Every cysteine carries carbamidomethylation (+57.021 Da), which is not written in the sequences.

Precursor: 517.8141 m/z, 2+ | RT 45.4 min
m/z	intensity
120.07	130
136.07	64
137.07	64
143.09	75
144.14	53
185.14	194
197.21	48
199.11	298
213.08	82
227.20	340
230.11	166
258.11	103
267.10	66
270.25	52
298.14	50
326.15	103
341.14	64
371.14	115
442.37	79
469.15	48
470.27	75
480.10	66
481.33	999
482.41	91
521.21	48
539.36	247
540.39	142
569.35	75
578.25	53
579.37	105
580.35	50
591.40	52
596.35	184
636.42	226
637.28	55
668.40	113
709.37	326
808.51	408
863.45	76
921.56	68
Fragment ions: y1 at 185.14; a2 at 199.11; b2 at 227.20; b3 at 326.15; y4 at 481.33; y4 isotope at 482.41; y5-H2O at 578.25; y5-NH3 at 579.37; y5-NH3 isotope at 580.35; y5 at 596.35; y6 at 709.37; y7 at 808.51; y8 at 921.56
Possible peptides:
  LLVLDPAQR[Label:13C(6)15N(4)] 0.99
Elemental formula: C40[13C]6H81N9[15N]4O13 | Precursor error: -2.2 ppm | Precursor neutral mass: 1033.614 Da

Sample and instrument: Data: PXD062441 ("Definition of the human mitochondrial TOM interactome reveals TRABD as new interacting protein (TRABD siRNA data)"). The sample derives from Homo sapiens. The study maps the human mitochondrial TOM complex interactome and identifies TRABD as a new interactor. In this dataset, HEK293 cells were treated with TRABD siRNA or non-targeting siRNA, SILAC labelled, and lysates were mixed to measure the effect of TRABD knockdown on the cellular proteome, in four biological replicates with a label switch. Sample conditions: strain: HEK293 Flp-In T-REx; material: whole cell lysate; medium: SILAC DMEM high glucose with 10% dialyzed FBS; time: 72 h after siRNA transfection; silac mix: TRABD siRNA versus non-targeting siRNA. Digested with trypsin. The instrument was Orbitrap Ascend, and the fragmentation method was HCD. MS2 resolution: low (0.5 m/z tolerance).